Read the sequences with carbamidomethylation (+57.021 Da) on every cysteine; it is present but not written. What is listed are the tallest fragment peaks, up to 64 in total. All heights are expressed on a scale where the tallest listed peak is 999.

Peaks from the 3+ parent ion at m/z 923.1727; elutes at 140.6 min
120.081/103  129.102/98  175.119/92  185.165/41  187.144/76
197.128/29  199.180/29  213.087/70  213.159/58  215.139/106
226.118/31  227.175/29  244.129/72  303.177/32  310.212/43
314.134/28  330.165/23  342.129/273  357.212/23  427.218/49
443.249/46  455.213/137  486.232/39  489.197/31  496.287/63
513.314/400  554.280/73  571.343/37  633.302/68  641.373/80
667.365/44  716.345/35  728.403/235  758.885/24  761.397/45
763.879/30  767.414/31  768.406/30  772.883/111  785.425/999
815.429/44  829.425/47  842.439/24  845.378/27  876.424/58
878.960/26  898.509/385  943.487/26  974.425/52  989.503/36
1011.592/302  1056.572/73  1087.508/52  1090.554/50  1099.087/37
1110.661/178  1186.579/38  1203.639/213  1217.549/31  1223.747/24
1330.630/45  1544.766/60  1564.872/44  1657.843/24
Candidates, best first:
1) ITIDKPPYGAFPDEIVLLGSQPLQR, 0.99
Modified residues: none
Elemental formula: C128H203N31O37
Calculated mass: 2766.4956 Da
Error: +0.2 ppm
Share of listed intensity explained: 87%
Cleavages seen: 15 of 24
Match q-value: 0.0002
Neutral mass: 2766.496 Da
Annotated peaks:
120.081/103[imm. F]  129.102/98[unknown]  175.119/92[y1]  185.165/41[int(IV-CO)]  187.144/76[a2]
197.128/29[b2-H2O]  199.180/29[int(LL-CO)]  213.087/70[int(PD)]  213.159/58[int(IV)]  215.139/106[b2]
226.118/31[int(QP)]  227.175/29[int(LL)]  244.129/72[int(DK)]  303.177/32[y2]  310.212/43[b3-H2O]
314.134/28[unknown]  330.165/23[int(TID)]  342.129/273[int(PDE)]  357.212/23[int(IDK)]  427.218/49[unknown]
443.249/46[b4]  455.213/137[int(PDEI)]  486.232/39[int(PPYGA)]  489.197/31[int(FPDE)]  496.287/63[y4-NH3]
513.314/400[y4]  554.280/73[int(PDEIV)]  571.343/37[b5]  633.302/68[int(PPYGAF)]  641.373/80[y5]
667.365/44[int(PDEIVL)]  716.345/35[unknown]  728.403/235[y6]  758.885/24[unknown]  761.397/45[unknown]
763.879/30[b14-H2O^2+]  767.414/31[y7-H2O]  768.406/30[y7-NH3]  772.883/111[b14^2+]  785.425/999[y7]
815.429/44[unknown]  829.425/47[b15^2+]  842.439/24[unknown]  845.378/27[unknown]  876.424/58[unknown]
878.960/26[b16^2+]  898.509/385[y8]  943.487/26[unknown]  974.425/52[unknown]  989.503/36[unknown]
1011.592/302[y9]  1056.572/73[b10]  1087.508/52[unknown]  1090.554/50[unknown]  1099.087/37[y20^2+]
1110.661/178[y10]  1186.579/38[unknown]  1203.639/213[b11]  1217.549/31[unknown]  1223.747/24[y11]
1330.630/45[unknown]  1544.766/60[b14]  1564.872/44[y14]  1657.843/24[b15]

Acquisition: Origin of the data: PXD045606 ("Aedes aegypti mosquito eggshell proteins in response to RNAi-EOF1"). Taxon: Aedes aegypti aegypti. Recorded for this sample: material: eggshell from mature ovarian follicles; extract: 6 M guanidine hydrochloride extraction, gel band; time: 4 days after blood meal. The enzyme used for digestion was trypsin. Run on Q Exactive Plus.